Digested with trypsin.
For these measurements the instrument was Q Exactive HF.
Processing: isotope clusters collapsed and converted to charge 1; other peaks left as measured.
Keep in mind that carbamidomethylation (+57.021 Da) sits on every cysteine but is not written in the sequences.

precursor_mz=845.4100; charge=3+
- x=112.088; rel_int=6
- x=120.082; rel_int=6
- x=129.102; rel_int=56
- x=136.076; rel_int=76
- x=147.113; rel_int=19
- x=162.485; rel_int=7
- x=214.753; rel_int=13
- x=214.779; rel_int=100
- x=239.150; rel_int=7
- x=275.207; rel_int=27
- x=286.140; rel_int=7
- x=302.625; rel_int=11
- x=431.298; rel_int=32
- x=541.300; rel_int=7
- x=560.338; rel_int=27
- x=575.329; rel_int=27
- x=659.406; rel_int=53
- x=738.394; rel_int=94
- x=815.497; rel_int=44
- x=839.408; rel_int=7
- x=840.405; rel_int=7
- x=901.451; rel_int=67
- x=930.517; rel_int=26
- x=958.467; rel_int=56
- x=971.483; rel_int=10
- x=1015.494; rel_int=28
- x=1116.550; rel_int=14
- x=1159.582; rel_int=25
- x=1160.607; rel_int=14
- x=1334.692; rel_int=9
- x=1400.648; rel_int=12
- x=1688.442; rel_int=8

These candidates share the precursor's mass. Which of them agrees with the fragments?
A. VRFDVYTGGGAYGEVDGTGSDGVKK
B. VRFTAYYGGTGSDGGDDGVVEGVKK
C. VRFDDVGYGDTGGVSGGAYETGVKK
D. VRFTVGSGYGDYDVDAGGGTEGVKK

(B)
Matched b and y ions: 3 for A, 14 for B, 3 for C and 4 for D.

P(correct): 0.99
Peak identities:
147.113 y1+
275.207 y2+
431.298 y4+
560.338 y5+
659.406 y6+
815.497 y8+
930.517 y9+
1159.582 y12+
575.329 b5+
738.394 b6+
901.451 b7+
958.467 b8+
1015.494 b9+
1116.550 b10+
129.102 y1-H2O+
1400.648 y15-H2O+
239.150 b2-NH3+
839.408 prec-H2O+++
286.140 int. VEG
112.088 imm. R-NH3
120.082 imm. F
136.076 imm. Y